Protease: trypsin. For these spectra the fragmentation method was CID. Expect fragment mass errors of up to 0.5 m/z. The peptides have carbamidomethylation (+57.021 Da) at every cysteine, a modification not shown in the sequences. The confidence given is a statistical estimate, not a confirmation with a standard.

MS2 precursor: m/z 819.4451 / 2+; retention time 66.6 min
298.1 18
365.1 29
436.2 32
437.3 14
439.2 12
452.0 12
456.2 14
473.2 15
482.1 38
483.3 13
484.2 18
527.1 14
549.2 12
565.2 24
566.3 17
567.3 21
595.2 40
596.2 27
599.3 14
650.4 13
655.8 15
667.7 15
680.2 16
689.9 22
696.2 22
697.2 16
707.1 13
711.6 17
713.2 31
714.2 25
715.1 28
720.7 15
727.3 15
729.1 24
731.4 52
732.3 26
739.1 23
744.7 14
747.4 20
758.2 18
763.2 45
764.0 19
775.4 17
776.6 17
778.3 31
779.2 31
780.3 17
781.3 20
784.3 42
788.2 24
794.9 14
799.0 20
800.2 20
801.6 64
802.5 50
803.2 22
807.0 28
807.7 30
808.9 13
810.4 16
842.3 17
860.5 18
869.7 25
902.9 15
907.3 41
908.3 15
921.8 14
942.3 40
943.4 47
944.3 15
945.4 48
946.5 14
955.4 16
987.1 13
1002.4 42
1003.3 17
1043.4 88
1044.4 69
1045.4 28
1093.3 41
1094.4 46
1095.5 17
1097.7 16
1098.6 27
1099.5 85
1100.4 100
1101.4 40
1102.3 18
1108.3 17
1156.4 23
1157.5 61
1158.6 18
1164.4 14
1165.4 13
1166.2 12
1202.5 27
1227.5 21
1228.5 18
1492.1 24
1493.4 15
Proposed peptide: LPEAAITYVDLYAAK (strong, 90%)
Elemental formula: C77H120N16O23
Calculated mass: 1636.8712 Da
Precursor mass error: +2.7 ppm
Intensity explained: 20%
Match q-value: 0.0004
Order not shown by the fragments: L1-A4, Y12-K15
What each peak is: y9 at 1043.4, y9 isotope at 1044.4, b6 at 595.2, y8 at 942.3, b5 at 482.1, y7 at 779.2, y5 at 565.2, y10 at 1156.4, b7 at 696.2, y11 at 1227.5, a6 at 567.3, y11 isotope at 1228.5, y7 isotope at 780.3, precursor-H2O^2+ at 810.4, y6 at 680.2, b5 isotope at 483.3, y4 at 452.0